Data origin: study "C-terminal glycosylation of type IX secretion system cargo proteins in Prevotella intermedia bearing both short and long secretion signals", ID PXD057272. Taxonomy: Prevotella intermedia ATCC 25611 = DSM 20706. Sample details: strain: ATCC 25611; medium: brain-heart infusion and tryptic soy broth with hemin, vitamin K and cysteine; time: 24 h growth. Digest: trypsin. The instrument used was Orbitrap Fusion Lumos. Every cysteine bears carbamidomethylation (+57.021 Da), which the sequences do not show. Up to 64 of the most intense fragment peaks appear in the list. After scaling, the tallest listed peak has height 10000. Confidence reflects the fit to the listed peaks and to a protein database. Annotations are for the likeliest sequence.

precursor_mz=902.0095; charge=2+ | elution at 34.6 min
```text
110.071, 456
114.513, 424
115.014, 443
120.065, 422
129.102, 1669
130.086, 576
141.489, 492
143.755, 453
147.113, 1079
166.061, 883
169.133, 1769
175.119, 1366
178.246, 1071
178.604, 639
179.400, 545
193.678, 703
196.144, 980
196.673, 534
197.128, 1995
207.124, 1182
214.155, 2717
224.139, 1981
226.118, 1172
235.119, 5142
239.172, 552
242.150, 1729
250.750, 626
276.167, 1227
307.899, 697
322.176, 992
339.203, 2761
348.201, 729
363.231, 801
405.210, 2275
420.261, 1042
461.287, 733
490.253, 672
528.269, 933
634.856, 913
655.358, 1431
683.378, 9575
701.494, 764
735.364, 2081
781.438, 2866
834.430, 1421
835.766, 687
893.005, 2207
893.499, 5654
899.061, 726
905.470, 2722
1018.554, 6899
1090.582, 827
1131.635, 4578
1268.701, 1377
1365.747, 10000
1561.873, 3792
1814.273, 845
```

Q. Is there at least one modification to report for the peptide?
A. No, there is none to report.

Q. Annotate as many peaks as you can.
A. 175.119 is y1 +R; 276.167 is y2 +T; 405.210 is y3 +E; 735.364 is y6 +SKD; 834.430 is y7 +V; 905.470 is y8 +A; 1018.554 is y9 +L; 1131.635 is y10 +I; 1268.701 is y11 +H; 634.856 is y11++; 1365.747 is y12 +P; 683.378 is y12++; 1561.873 is y14 +PV; 781.438 is y14++; 242.150 is b2 +QL; 339.203 is b3 +P; 224.139 is b2-H2O; 322.176 is b3-NH3; 420.261 is b4-H2O; 655.358 is b6-NH3; 214.155 is a2; 893.005 is parent-H2O++; 893.499 is parent-NH3++; 169.133 is int. PV-CO; 197.128 is int. PV; 207.124 is int. PH-CO; 235.119 is int. PH; 348.201 is int. PHI; 461.287 is int. PHIL; 110.071 is H immonium

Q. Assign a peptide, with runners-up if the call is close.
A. QLPVPHILAVSKDETR, 99%

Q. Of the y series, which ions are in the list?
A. y1, y2, y3, y6, y7, y8, y9, y10, y11, y12 and y14.

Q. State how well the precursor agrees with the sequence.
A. From the calculated m/z, 902.0098, an error of -0.3 ppm follows.